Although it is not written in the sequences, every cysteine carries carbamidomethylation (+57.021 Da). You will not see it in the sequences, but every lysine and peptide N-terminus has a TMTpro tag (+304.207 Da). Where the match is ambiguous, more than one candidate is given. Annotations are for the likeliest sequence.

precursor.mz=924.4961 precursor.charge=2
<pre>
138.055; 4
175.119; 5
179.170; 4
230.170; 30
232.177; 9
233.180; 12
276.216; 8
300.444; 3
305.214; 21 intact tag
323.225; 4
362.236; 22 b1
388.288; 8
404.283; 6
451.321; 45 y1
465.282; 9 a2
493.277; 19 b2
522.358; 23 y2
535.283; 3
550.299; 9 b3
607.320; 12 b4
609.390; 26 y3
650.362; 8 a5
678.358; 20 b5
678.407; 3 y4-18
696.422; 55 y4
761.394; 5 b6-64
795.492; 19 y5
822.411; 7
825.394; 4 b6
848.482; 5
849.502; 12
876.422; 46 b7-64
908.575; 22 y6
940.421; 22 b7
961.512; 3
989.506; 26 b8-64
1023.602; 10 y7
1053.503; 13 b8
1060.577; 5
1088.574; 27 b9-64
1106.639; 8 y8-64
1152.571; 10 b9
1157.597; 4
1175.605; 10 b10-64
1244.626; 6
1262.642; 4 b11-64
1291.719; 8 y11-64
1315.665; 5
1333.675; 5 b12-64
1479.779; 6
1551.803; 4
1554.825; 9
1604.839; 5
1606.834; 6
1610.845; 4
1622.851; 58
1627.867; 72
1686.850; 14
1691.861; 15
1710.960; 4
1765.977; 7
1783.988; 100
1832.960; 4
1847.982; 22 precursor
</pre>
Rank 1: GMGGAM(ox)DLVSSAK (near certain, 99%)
PTMs: oxidation on M6; Formula: C65[13C]14H136N16[15N]4O25S2; Monoisotopic mass: 1846.9778 Da; Matched intensity: 54%; Bond coverage: 12 of 12; From protein: Succinyl-CoA:3-ketoacid coenzyme A transferase 1, mitochondrial (OXCT1, P55809); Organism: Homo sapiens; Measured neutral mass: 1846.978 Da; Order not fixed by the main ion series: none

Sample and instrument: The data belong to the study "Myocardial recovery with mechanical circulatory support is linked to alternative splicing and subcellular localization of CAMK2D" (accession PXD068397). Sample source (organism): Homo sapiens. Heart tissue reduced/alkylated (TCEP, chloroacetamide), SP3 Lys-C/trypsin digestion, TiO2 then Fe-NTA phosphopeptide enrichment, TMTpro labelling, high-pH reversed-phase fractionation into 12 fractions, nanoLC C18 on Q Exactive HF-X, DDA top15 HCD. Protease for the digest: trypsin. Instrument = Q Exactive HF-X. These are deconvoluted peaks, so an ion of higher charge, the precursor included, can appear at its 1+ m/z.